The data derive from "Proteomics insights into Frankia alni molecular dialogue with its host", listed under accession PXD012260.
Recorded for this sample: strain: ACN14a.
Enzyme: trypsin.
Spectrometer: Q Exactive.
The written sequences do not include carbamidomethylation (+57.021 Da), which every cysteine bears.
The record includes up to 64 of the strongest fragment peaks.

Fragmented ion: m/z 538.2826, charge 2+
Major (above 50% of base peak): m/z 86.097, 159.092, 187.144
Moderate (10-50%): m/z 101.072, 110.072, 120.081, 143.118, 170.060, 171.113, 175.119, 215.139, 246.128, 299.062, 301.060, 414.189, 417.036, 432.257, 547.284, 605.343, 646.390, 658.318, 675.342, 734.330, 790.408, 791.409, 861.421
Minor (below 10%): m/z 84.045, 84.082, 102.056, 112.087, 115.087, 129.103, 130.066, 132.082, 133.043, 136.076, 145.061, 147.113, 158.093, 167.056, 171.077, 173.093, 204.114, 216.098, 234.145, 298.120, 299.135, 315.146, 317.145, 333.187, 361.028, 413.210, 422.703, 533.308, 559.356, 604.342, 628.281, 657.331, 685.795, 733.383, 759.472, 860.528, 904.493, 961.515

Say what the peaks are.
Q-NH3 immonium = 84.045, L/I immonium = 86.097, Q immonium = 101.072, R-NH3 immonium = 112.087, y1-NH3+ = 158.093, W immonium = 159.092, y1+ = 175.119, a2+ = 187.144, b2+ = 215.139, int(WQ) = 315.146, y7-NH3++ = 422.703, y4+ = 432.257, y5+ = 547.284, y6-H2O+ = 657.331, y6-NH3+ = 658.318, y6+ = 675.342, y7+ = 861.421

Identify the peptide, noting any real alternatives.
TLWQDGTVR - near certain, 99%

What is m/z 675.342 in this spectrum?
m/z: 675.342 | Ion: y6+ | Description: the last 6 residues (QDGTVR), charge 1+

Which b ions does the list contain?
b2.